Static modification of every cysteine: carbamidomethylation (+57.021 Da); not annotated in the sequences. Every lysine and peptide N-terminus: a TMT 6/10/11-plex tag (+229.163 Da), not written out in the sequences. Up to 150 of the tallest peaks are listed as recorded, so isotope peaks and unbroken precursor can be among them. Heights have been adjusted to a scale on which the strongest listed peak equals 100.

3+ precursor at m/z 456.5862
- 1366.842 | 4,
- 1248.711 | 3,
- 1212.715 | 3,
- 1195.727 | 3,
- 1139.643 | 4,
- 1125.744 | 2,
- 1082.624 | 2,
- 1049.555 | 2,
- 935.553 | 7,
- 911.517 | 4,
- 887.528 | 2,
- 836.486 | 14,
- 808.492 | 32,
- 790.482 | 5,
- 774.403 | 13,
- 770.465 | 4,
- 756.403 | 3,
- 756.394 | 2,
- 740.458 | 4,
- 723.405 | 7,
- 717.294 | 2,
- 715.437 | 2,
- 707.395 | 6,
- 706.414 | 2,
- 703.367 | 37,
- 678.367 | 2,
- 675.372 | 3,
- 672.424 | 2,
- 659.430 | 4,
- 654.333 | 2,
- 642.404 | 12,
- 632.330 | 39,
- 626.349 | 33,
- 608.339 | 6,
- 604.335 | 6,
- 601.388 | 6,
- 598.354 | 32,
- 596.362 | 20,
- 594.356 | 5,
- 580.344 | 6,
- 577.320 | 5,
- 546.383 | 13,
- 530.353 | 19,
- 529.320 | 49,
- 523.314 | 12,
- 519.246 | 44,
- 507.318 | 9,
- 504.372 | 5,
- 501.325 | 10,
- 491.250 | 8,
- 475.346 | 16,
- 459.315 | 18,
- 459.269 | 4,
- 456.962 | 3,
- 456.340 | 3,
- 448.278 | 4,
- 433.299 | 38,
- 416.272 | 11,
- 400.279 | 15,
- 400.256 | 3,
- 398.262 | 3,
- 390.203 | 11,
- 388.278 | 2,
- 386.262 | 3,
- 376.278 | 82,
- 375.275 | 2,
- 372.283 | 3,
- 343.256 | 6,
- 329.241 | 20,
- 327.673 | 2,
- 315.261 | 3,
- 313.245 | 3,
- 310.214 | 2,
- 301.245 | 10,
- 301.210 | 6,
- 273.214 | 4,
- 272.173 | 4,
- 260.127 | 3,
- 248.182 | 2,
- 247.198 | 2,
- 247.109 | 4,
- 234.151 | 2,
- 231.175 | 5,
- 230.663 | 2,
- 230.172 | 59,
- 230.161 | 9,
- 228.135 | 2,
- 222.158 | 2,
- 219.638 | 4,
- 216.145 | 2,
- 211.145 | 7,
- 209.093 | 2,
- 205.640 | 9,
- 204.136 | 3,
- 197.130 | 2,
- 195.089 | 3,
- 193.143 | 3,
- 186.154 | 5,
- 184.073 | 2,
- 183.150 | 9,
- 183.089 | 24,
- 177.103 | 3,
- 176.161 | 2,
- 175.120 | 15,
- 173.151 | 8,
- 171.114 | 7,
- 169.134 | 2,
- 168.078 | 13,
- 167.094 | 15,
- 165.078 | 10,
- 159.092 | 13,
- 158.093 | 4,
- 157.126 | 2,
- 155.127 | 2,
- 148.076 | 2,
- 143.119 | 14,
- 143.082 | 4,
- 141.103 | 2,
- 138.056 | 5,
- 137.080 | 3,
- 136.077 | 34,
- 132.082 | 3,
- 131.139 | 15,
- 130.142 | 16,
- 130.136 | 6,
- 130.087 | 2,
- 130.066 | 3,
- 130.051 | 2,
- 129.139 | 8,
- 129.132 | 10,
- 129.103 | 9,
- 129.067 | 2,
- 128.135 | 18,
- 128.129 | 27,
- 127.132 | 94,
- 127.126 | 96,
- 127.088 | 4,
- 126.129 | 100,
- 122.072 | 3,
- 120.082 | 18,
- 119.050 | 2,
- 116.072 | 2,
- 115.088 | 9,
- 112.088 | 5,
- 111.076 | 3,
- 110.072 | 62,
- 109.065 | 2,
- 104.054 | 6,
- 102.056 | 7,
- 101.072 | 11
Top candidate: CELAAAM(ox)K (prob. 99%)
Molecular formula: C52[13C]8H104N12[15N]2O17S2
Error: +1.0 ppm
Cleavages seen: 7 of 7
Observed mass: 1366.737 Da
Interpreted peaks:
102.056 → E immonium
104.054 → M immonium
126.129 → reporter ion
127.126 → reporter ion
127.132 → reporter ion
128.129 → reporter ion
128.135 → reporter ion
129.132 → reporter ion
129.139 → reporter ion
130.136 → reporter ion
130.142 → reporter ion
131.139 → reporter ion
230.172 → tag ion
231.175 → tag ion iso1
376.278 → y1
390.203 → b1
459.315 → y2-64
491.250 → a2
519.246 → b2
523.314 → y2
530.353 → y3-64
577.320 → y3-17
594.356 → y3
601.388 → y4-64
604.335 → a3
632.330 → b3
672.424 → y5-64
675.372 → a4
703.367 → b4
756.394 → b5-18
774.403 → b5

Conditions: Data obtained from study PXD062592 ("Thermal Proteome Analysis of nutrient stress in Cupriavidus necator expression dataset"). The sample analysed here came from Cupriavidus necator H16. Recorded for this sample: strain: H16; material: cells. Enzymatic digestion was performed using trypsin. Instrument for these spectra: Q Exactive. Multiply charged fragments may be listed at their singly charged m/z, since the data were charge-deconvoluted.